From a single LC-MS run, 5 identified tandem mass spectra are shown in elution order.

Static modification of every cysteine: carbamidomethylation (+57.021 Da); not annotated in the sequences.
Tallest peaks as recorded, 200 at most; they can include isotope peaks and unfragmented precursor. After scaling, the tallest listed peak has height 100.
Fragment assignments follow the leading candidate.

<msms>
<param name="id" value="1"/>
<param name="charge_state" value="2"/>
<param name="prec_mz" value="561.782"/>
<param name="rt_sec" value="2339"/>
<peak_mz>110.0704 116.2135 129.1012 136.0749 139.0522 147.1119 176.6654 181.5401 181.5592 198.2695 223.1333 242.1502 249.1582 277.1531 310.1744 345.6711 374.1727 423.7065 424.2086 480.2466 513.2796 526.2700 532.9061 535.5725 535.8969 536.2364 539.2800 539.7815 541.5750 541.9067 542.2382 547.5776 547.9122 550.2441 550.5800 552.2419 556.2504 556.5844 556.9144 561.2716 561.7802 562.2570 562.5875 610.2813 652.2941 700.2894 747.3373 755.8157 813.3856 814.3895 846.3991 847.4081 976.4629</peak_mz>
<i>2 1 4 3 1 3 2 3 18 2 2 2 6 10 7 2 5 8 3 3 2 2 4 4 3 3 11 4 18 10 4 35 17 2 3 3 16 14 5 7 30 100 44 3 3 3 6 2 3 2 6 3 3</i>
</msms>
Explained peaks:
y1: 147.1119
y2: 310.1744
y5: 610.2813
y6: 747.3373
y6^2: 374.1727
y7: 846.3991
y7^2: 423.7065
y8^2: 480.2466
b2: 277.1531
b4: 513.2796
b7: 813.3856
y1-18: 129.1012
y4-17: 536.2364
a2: 249.1582
p^2: 561.7802
immonium H: 110.0704
immonium Y: 136.0749
y7^2 M+1: 424.2086
b7 M+1: 814.3895
y7 M+1: 847.4081
Hits:
1. YLVHGNEYK (99%)
Bond coverage: 6 of 8 | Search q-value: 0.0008 | Neutral mass: 1121.549 Da

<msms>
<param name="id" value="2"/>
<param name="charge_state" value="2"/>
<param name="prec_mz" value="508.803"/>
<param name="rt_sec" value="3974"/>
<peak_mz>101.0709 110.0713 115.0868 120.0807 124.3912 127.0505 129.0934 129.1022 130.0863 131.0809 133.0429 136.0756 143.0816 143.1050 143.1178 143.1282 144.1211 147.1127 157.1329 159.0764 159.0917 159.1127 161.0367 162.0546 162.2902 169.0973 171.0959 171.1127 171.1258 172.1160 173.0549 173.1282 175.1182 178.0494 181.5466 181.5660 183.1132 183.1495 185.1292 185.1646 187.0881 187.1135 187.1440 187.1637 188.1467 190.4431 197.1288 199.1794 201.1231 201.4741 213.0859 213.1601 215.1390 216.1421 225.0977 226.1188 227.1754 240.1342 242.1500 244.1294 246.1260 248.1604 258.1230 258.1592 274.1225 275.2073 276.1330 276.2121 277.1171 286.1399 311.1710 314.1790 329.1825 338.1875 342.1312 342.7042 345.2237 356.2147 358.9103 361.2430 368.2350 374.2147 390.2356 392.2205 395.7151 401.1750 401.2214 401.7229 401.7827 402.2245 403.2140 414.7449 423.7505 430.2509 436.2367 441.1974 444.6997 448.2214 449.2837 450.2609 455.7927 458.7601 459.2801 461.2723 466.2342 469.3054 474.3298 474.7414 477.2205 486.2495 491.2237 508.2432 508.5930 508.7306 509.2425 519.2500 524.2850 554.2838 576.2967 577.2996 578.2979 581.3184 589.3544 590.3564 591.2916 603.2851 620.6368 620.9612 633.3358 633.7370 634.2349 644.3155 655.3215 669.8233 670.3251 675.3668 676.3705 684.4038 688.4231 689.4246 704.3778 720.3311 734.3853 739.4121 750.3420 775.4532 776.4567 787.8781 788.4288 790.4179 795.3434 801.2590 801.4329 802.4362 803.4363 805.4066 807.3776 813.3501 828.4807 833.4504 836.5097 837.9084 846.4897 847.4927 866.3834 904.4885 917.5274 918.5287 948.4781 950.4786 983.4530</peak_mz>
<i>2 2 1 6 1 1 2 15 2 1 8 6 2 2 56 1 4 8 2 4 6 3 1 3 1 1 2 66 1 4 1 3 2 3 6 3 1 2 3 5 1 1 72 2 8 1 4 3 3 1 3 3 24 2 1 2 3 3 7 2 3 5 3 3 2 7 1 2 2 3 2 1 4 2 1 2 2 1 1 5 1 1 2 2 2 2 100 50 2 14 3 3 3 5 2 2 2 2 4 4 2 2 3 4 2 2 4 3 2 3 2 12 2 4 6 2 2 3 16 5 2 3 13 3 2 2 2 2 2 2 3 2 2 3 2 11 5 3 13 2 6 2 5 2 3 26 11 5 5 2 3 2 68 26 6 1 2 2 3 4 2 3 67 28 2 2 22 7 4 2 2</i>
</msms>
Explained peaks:
y1: 147.1127
y2: 248.1604
y3: 361.2430
y4: 474.3298
y5: 589.3544
y6: 688.4231
y7: 775.4532
y8: 846.4897
y8^2: 423.7505
y9: 917.5274
b2: 171.1127
b3: 242.1500
b4: 329.1825
y1-18: 129.1022
y1-17: 130.0863
y8-18: 828.4807
y8-18^2: 414.7449
y9-18^2: 450.2609
b4-18: 311.1710
a2: 143.1178
a2 M+1: 144.1211
b2 M+1: 172.1160
y5 M+1: 590.3564
y6 M+1: 689.4246
y7 M+1: 776.4567
y8 M+1: 847.4927
y9 M+1: 918.5287
Hits:
1. VAASVDLITK (99%)
Bond coverage: 9 of 9 | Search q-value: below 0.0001 | Neutral mass: 1015.591 Da
Probably mixed in: VAWVSHDSTVCLVDADKK, charge 4, m/z 508.26; its peaks: y2 275.2073, y3 390.2356, y4 461.2723, y5 576.2967, y6 675.3668, y8 948.4781, b9 983.4530

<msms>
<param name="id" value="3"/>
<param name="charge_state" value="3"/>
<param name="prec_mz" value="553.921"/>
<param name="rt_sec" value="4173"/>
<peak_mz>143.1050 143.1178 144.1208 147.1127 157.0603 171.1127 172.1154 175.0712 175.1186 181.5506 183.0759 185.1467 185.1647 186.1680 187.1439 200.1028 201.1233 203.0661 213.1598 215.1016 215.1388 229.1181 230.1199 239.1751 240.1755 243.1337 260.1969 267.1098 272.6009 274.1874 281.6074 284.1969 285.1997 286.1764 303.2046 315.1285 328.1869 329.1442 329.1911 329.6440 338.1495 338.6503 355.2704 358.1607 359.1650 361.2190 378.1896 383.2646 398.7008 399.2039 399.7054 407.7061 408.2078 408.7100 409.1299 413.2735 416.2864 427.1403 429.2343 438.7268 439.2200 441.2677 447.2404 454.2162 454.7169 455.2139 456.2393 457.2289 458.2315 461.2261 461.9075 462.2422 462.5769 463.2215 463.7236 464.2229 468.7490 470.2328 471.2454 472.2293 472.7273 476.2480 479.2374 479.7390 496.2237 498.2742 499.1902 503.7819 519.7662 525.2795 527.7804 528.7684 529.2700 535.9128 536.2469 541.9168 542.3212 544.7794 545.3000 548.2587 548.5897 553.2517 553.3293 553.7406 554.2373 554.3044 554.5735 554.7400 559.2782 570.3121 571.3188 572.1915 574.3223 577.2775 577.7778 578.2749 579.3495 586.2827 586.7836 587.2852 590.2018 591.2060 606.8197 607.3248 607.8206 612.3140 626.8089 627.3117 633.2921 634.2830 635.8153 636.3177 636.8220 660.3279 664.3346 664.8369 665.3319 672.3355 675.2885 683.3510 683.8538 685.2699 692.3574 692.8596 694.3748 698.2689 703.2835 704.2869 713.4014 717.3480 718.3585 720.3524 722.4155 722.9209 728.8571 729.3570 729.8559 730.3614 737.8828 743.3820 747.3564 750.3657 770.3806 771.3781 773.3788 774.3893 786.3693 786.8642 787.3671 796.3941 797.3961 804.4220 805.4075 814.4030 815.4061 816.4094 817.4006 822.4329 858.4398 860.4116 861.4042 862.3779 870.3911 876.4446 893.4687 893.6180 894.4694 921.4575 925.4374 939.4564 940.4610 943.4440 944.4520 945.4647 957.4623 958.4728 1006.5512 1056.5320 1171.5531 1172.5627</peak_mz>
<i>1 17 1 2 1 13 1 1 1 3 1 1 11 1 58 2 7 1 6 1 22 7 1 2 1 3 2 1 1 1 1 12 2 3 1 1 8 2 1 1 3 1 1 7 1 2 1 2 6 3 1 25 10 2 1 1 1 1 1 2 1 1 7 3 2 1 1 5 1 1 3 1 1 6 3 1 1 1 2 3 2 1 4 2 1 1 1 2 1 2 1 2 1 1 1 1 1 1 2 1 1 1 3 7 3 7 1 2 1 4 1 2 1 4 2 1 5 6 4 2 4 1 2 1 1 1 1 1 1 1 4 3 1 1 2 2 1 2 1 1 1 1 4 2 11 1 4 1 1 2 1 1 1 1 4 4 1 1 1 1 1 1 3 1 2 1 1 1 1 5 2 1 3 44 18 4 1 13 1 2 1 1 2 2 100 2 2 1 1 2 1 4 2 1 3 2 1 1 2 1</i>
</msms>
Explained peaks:
y1: 147.1127
y5: 672.3355
y6: 773.3788
y7: 860.4116
y8: 957.4623
y8^2: 479.2374
b2: 267.1098
b3: 427.1403
b4: 590.2018
b5: 703.2835
y6-18^2: 378.1896
y8-18: 939.4564
y8-18^2: 470.2328
b3-18: 409.1299
b4-18: 572.1915
b5-18: 685.2699
a5: 675.2885
y8^2 M+1: 479.7390
b4 M+1: 591.2060
b5 M+1: 704.2869
y6 M+1: 774.3893
y8-18 M+1: 940.4610
y8 M+1: 958.4728
Hits:
1. EHCYIPSTFSQYK (90%)
Bond coverage: 8 of 12 | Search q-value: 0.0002 | Neutral mass: 1658.741 Da
Probably mixed in: TIAQDYGVLK, charge 2, m/z 554.31; its peaks: b2 215.1388, y2 260.1969, b3 286.1764, y4 416.2864, y5 579.3495, y6 694.3748, y7 822.4329, y8 893.4687, y9 1006.5512

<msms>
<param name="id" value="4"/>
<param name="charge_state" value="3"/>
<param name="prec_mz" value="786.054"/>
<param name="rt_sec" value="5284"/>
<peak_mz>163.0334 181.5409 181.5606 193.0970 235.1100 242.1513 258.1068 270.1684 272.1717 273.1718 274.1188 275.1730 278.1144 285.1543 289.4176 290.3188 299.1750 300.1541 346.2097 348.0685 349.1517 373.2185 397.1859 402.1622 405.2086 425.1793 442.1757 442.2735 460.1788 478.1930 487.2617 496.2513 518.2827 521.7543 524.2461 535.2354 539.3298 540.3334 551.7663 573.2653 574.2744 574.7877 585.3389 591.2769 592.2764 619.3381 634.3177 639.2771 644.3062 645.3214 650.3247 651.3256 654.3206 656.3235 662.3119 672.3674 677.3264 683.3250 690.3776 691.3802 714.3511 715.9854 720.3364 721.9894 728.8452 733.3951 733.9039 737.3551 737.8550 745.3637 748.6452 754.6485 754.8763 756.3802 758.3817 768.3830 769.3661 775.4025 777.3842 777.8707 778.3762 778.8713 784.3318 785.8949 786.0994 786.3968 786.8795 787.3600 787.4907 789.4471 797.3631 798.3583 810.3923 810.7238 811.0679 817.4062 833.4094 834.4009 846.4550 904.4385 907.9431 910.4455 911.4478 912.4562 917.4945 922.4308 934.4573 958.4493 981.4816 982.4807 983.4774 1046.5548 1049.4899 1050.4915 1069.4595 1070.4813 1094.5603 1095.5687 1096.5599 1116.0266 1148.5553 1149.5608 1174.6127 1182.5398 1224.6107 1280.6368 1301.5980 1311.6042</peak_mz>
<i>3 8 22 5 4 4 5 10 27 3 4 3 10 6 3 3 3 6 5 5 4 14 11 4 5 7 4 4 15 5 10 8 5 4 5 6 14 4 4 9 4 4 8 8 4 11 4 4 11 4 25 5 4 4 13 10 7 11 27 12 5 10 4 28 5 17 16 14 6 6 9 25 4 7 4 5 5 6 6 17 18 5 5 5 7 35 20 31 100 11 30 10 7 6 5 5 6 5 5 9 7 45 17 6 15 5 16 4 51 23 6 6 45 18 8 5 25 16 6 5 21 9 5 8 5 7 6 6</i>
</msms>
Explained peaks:
y3: 405.2086
y4: 518.2827
y5: 619.3381
y6: 690.3776
y7: 789.4471
y8: 917.4945
y9: 1046.5548
y10: 1174.6127
b3: 285.1543
b9: 1069.4595
b9^2: 535.2354
b10: 1182.5398
b12^2: 720.3364
y6-18: 672.3674
b7-18^2: 397.1859
y6 M+1: 691.3802
Hits:
1. NAVLEHM(+15.99)EELQEQVATLTER (90%)
Bond coverage: 10 of 19 | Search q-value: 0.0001 | Neutral mass: 2355.140 Da

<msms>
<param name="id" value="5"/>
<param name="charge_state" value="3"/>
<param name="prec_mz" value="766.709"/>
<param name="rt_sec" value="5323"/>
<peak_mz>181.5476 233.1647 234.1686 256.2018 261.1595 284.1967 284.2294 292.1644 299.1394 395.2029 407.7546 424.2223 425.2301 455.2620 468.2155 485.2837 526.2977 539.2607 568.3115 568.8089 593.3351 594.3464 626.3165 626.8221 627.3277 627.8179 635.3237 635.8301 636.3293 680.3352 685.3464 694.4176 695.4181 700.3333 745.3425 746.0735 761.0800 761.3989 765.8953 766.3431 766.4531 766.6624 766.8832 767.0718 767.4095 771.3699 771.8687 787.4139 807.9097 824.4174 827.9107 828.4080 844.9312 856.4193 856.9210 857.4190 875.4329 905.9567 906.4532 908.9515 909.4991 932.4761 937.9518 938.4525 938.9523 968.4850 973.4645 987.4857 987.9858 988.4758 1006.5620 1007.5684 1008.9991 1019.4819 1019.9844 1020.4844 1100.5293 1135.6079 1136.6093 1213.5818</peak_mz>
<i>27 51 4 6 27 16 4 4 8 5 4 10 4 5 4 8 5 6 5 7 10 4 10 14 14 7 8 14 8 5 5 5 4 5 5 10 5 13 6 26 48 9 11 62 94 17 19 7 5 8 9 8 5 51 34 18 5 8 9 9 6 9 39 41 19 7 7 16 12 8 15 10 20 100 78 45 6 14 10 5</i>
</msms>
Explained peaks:
y3: 395.2029
y5: 593.3351
y8: 968.4850
y12^2: 685.3464
y14^2: 771.3699
y15^2: 827.9107
y16^2: 856.4193
y17^2: 937.9518
y18^2: 1019.4819
b2: 261.1595
b3: 424.2223
y16-64^2: 824.4174
y17-64^2: 905.9567
y18-64^2: 987.4857
a2: 233.1647
a2 M+1: 234.1686
y14^2 M+1: 771.8687
y15^2 M+1: 828.4080
y16^2 M+1: 856.9210
y16^2 M+2: 857.4190
y17-64^2 M+1: 906.4532
y17^2 M+1: 938.4525
y17^2 M+2: 938.9523
y18-64^2 M+1: 987.9858
y18^2 M+1: 1019.9844
y18^2 M+2: 1020.4844
Hits:
1. FIYYGIGDDTGKM(+15.99)EVVVYGR (90%)
Bond coverage: 9 of 19 | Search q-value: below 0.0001 | Neutral mass: 2297.105 Da

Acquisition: Biological source: Mus musculus. Sample conditions: strain: immortalized bone-marrow-derived macrophages (iBMDM); material: cells; genotype: wild type; treatment: Pam3CSK4 priming then transfected Kdo2-lipid A (double stimulation); time: 6 h priming then 24 h transfection. The peptides come from proteins digested with trypsin. The fragmentation method was HCD, and the measurements were made on LTQ Orbitrap Elite.